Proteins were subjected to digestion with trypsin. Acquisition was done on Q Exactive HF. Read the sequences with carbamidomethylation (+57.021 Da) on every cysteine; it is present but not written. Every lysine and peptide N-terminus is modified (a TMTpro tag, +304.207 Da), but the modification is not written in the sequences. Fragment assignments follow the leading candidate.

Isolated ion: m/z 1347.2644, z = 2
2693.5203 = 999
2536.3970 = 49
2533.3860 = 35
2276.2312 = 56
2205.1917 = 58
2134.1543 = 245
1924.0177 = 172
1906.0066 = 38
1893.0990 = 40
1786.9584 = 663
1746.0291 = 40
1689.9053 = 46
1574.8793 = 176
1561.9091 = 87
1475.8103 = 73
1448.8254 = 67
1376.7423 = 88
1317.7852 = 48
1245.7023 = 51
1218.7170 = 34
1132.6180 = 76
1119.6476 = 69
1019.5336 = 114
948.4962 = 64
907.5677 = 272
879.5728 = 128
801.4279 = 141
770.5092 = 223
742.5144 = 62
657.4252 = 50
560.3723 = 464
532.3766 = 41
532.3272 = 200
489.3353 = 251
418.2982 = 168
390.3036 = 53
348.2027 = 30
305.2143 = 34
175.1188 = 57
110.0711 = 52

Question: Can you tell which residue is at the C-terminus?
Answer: Arginine, written R.

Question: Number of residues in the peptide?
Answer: The peptide has 22 residues.

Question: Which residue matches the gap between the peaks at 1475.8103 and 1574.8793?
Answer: The difference is 99.0690, which corresponds to valine (V), residue mass 99.0684.

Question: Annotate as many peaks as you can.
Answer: 175.12 (y1), 532.33 (y4), 801.43 (y7), 948.50 (y8), 1019.53 (y9), 1132.62 (y10), 1245.70 (y11), 1376.74 (y12), 1475.81 (y13), 1574.88 (y14), 1689.91 (y15), 1786.96 (y16), 1924.02 (y17), 2134.15 (y19), 2205.19 (y20), 2276.23 (y21), 418.30 (b1), 489.34 (b2), 560.37 (b3), 657.43 (b4), 770.51 (b5), 907.57 (b6), 1119.65 (b8), 1218.72 (b9), 1317.79 (b10), 1448.83 (b11), 1561.91 (b12), 1746.03 (b14), 1893.10 (b15), 1906.01 (y17-H2O), 390.30 (a1), 532.38 (a3), 742.51 (a5), 879.57 (a6), 2693.52 (precursor), 348.20 (int. PIH), 110.07 (imm(H)), 305.21 (cleaved tag)

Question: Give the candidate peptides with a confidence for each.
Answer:
* LAAPIHPDVVMLIAFPGDILMR: almost certain, 99%

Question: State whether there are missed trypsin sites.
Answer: There are none.

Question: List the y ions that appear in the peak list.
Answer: y1, y4, y7, y8, y9, y10, y11, y12, y13, y14, y15, y16, y17, y19, y20 and y21.